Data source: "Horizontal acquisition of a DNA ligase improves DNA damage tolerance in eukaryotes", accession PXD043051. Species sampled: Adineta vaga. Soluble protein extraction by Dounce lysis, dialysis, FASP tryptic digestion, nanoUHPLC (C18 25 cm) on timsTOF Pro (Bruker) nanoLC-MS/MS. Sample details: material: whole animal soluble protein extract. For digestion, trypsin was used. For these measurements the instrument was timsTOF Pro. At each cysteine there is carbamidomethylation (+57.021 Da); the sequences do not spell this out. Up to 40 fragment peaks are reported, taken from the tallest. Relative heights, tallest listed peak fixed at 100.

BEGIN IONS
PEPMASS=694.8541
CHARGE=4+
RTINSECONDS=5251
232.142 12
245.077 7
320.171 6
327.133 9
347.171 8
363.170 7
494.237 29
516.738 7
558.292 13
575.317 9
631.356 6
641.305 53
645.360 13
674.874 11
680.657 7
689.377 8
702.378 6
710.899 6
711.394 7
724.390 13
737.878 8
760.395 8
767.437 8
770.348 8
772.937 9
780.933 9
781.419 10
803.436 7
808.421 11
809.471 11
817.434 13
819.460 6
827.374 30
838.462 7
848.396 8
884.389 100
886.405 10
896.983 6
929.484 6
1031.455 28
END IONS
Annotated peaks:
mz,ion
232.14,y2
347.17,y3
494.24,y4
641.31,y5
770.35,y6
827.37,y7
884.39,y8
1031.46,y9
558.29,b6
760.40,b14(2+)
327.13,b4-NH3
808.42,b15-NH3(2+)
245.08,int(DE)
Peptide call: ANASLTEHPLKDELLLFGGEFFDGR (confidence 0.90)
Mods: none; Monoisotopic mass: 2775.3868 Da; Intensity explained: 58%; Cleavages seen: 10 of 24; Order not fixed by the main ion series: A1-T6, E7-L14, G24-R25